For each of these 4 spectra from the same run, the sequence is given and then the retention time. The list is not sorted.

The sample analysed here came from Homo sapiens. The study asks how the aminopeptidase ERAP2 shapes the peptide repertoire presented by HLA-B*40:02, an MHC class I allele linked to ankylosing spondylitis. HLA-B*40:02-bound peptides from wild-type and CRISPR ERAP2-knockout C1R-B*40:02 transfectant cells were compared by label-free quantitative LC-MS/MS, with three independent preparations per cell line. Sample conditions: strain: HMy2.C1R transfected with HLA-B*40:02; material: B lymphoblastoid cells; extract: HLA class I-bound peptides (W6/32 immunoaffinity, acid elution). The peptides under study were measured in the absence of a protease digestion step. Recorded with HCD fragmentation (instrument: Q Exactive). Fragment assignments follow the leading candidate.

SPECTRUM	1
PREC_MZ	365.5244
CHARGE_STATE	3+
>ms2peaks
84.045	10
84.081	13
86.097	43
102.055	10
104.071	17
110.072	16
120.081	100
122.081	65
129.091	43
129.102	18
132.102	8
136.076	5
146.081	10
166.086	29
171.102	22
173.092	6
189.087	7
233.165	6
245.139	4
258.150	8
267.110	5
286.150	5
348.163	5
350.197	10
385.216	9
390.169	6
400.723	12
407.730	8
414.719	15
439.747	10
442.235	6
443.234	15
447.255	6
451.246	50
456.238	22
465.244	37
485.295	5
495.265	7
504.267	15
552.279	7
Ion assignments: 166.086 -> y1 | 552.279 -> y4 | 439.747 -> y7++ | 504.267 -> y8++ | 350.197 -> b6++ | 414.719 -> b7++ | 465.244 -> b8++ | 495.265 -> y8-H2O++ | 456.238 -> b8-H2O++ | 189.087 -> a2 | 84.045 -> imm(E-H2O) | 102.055 -> imm(E) | 120.081 -> imm(F)
Assignment: SERAVRETF (confidence 99%)
RT (min): 33.0

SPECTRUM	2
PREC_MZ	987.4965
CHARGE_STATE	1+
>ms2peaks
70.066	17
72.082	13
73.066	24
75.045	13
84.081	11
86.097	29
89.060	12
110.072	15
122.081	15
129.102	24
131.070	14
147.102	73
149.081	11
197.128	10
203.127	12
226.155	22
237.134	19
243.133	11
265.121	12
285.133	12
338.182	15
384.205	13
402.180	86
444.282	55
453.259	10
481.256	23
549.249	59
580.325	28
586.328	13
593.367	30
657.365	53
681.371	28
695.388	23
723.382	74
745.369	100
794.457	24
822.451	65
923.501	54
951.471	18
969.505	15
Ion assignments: 265.121 -> y2 | 402.180 -> y3 | 549.249 -> y4 | 745.369 -> y6 | 243.133 -> b2 | 586.328 -> b5 | 723.382 -> b6 | 822.451 -> b7 | 338.182 -> y3-CH4SO | 681.371 -> y6-CH4SO | 695.388 -> a6 | 794.457 -> a7 | 923.501 -> parent-CH4SO | 197.128 -> int PV | 237.134 -> int HV | 285.133 -> int FH | 384.205 -> int VFH | 481.256 -> int PVFH | 580.325 -> int PVFHV | 70.066 -> imm(P) | 72.082 -> imm(V) | 86.097 -> imm(L/I) | 110.072 -> imm(H)
Assignment: IEPVFHVM(+15.99) (confidence 99%)
RT (min): 64.0

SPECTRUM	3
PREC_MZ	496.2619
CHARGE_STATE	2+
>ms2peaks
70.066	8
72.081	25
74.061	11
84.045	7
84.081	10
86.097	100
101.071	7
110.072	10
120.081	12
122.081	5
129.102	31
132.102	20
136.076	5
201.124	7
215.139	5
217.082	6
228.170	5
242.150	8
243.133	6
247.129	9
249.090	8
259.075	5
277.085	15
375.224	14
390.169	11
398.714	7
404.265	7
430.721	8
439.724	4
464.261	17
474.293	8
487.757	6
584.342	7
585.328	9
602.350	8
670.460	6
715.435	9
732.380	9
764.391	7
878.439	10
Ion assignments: 132.102 -> y1 | 247.129 -> y2 | 375.224 -> y3 | 474.293 -> y4 | 602.350 -> y5 | 715.435 -> y6 | 277.085 -> b2 | 390.169 -> b3 | 584.342 -> y5-H2O | 585.328 -> y5-NH3 | 259.075 -> b2-H2O | 249.090 -> a2 | 464.261 -> parent-CH4SO++ | 215.139 -> int EI-CO | 228.170 -> int VK | 242.150 -> int IQ | 243.133 -> int EI | 72.081 -> imm(V) | 84.045 -> imm(E-H2O) | 84.081 -> imm(K-NH3) | 86.097 -> imm(L/I) | 101.071 -> imm(Q)
Assignment: M(+15.99)EIQVKDL (confidence 99%)
RT (min): 56.6

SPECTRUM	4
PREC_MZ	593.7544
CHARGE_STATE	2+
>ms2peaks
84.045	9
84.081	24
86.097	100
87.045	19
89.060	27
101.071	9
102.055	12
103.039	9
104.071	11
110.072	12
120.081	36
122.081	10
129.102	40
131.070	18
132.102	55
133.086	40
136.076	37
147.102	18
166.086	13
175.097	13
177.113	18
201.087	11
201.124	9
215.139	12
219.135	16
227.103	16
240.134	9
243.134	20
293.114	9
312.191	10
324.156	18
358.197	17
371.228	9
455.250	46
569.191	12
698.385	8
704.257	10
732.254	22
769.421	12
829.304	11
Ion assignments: 132.102 -> y1 | 358.197 -> y3 | 455.250 -> y4 | 293.114 -> b2 | 569.191 -> b4 | 732.254 -> b5 | 829.304 -> b6 | 243.134 -> y2-H2O | 704.257 -> a5 | 227.103 -> int PE | 324.156 -> int PPE | 84.045 -> imm(E-H2O) | 86.097 -> imm(L/I) | 102.055 -> imm(E) | 136.076 -> imm(Y)
Assignment: YEEM(+15.99)YPPEI (confidence 99%)
RT (min): 69.3